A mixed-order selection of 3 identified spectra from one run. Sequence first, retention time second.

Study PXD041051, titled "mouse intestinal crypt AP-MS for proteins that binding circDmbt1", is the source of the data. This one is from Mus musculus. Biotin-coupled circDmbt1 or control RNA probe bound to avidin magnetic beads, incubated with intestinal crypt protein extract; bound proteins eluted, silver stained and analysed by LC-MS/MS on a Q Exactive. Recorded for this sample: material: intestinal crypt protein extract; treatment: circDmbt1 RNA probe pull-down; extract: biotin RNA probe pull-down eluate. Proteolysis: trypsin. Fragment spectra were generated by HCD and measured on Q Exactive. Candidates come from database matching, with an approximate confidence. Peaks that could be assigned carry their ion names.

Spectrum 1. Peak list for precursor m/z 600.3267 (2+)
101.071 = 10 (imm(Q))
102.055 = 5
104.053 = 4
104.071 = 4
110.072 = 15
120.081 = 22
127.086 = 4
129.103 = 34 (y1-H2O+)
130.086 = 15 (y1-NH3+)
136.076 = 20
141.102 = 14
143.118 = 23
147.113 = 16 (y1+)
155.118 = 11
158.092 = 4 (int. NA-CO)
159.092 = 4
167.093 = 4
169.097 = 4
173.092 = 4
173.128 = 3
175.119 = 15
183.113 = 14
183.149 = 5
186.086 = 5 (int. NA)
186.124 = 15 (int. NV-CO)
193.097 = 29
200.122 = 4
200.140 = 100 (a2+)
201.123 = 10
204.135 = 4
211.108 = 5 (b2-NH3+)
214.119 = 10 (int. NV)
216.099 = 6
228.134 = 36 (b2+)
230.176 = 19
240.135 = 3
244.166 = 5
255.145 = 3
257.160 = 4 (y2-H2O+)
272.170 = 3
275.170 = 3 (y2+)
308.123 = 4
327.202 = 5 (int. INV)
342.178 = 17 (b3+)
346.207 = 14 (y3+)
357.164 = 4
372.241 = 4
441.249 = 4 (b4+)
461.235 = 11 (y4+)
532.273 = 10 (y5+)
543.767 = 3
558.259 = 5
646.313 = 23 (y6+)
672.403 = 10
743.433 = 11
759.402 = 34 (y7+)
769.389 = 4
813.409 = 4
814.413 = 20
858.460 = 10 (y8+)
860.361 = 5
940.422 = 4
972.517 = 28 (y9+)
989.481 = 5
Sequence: NINVLNADAQK
Confidence in the match: 0.90
tR = 33.6 min

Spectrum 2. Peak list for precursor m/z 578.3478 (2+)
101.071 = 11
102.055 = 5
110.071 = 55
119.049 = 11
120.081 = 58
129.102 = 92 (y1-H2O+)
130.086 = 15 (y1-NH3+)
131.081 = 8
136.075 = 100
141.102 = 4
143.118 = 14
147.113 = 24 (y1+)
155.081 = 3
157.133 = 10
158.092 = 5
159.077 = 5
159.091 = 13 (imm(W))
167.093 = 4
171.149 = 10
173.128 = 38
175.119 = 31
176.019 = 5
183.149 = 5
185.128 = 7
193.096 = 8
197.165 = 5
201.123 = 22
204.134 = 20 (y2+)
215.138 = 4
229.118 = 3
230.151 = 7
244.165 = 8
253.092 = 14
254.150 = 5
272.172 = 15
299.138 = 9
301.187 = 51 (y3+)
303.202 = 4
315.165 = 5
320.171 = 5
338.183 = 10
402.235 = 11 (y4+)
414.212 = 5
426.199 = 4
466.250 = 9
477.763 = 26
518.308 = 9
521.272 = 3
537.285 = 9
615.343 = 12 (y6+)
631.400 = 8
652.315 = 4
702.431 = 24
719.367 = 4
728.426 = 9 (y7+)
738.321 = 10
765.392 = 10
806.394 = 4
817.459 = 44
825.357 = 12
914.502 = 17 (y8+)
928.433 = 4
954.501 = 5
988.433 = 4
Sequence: KLWLNVTPGK
Confidence in the match: 0.99
Likely also present: SLHDAIMIVR [z=2] - y1+ 175.119, b2+ 201.123, b3+ 338.183, y4+ 518.308, y6+ 702.431, y7+ 817.459
tR = 42.9 min

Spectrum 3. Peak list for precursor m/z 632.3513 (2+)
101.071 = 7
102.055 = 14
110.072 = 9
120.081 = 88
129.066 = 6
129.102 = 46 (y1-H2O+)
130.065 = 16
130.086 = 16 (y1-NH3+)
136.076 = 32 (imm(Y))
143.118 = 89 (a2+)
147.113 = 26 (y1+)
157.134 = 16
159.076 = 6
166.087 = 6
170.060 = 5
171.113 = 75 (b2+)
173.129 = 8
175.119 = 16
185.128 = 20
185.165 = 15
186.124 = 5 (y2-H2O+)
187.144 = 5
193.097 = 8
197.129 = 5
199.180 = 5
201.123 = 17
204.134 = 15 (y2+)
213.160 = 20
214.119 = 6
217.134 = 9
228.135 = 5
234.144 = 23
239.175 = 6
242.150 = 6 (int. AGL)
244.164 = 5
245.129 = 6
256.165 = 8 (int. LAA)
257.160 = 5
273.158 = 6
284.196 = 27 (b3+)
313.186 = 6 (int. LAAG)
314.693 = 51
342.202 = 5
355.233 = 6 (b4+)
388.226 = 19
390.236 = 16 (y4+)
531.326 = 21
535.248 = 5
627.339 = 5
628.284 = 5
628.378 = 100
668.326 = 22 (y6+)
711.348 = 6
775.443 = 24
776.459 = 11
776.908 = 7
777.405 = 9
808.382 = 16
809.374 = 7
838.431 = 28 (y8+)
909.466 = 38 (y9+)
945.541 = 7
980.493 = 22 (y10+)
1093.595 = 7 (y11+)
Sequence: AVLAAGLYDSVGK
Confidence in the match: 0.99
tR = 48.7 min